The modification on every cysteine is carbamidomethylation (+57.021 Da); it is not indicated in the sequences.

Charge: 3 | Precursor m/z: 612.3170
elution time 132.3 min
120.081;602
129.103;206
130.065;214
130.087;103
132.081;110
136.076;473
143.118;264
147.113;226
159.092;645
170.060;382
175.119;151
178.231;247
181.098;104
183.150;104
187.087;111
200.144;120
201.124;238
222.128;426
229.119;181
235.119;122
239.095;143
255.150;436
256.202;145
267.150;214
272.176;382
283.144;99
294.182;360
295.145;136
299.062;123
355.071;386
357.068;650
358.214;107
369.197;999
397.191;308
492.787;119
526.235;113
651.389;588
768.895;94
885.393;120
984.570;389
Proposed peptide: WLDIYCPHVPFIFK, 0.90
PTMs: only the fixed ones
Elemental formula: C92H127N19O19S
Explained intensity: 41%
Cleavages seen: 4 of 13
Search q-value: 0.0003
Taxon: Homo sapiens
Order not fixed by the main ion series: W1-C6, P7-V9, P10-I12
Peaks accounted for: 147.113 is y1 | 294.182 is y2 | 651.389 is y5 | 984.570 is y8 | 492.787 is y8^2 | 129.103 is y1-H2O | 130.087 is y1-NH3 | 397.191 is b3-H2O | 272.176 is a2 | 358.214 is PFI internal | 120.081 is imm(F) | 136.076 is imm(Y) | 159.092 is imm(W)

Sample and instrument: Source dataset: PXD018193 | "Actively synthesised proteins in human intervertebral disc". The sample under study is from Homo sapiens. Experimental condition: material: nucleus pulposus; treatment: ex vivo explant culture with heavy arginine and lysine in hypoxia (1% oxygen); time: 7 days; medium: arginine- and lysine-free alpha-MEM with 10% dialysed FBS, Arg6 and Lys4. Protein digestion was performed with trypsin. Which instrument and fragmentation? Orbitrap Fusion Lumos and HCD.